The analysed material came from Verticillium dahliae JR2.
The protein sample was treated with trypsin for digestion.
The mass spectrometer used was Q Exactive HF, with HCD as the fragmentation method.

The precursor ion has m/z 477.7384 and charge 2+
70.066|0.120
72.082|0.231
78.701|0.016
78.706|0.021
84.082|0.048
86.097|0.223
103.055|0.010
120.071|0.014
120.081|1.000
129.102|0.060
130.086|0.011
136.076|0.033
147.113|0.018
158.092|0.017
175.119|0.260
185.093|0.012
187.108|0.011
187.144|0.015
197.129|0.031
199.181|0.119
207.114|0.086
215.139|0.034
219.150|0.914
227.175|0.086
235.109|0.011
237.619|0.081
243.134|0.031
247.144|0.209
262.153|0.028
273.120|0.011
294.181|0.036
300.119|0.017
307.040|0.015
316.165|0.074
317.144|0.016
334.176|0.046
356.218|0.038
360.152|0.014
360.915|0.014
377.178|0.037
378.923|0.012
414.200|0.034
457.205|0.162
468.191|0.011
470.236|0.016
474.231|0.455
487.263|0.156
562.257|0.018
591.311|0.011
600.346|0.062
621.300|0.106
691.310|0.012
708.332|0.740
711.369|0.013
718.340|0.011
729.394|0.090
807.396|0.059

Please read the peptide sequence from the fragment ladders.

The precursor appears at m/z 477.7384 with charge 2+; its neutral mass is 953.462 Da.

In the y series, reading runs from the C-terminus and begins at water plus a proton (19.018):
y1 175.119: +156.101 = R
y3 377.178: +202.059 = a gap, perhaps A + M, or D + S
y4 474.231: +97.053 = P
y5 621.300: +147.069 = F
y6 708.332: +87.032 = S
y7 807.396: +99.064 = V
From the last y ion to the whole peptide (MH+): 147.07 = F

Take a proton (1.007) as the start and read the b series from the N-terminus:
b2 247.144: +246.137 = a gap, perhaps F + V
b3 334.176: +87.032 = S

Sequence with mass gaps: FVSFP[202.059 Da]R.

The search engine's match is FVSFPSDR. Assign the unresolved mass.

- SD: calculated 202.059, observed 202.059
Total: 953.461 Da calculated, 953.462 Da from the precursor.

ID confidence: 0.99
Annotated peaks:
* 70.066 = Imm-P
* 72.082 = Imm-V
* 120.081 = Imm-F
* 158.092 = y1-NH3
* 175.119 = y1
* 185.093 = int. PS
* 187.108 = int. VS
* 207.114 = int. SF-CO
* 219.150 = a2
* 235.109 = int. SF
* 237.619 = y4++
* 247.144 = b2
* 273.120 = y2-NH3
* 300.119 = int. PSD
* 316.165 = b3-H2O
* 334.176 = b3
* 360.152 = y3-NH3
* 377.178 = y3
* 457.205 = y4-NH3
* 474.231 = y4
* 621.300 = y5
* 691.310 = y6-NH3
* 708.332 = y6
* 807.396 = y7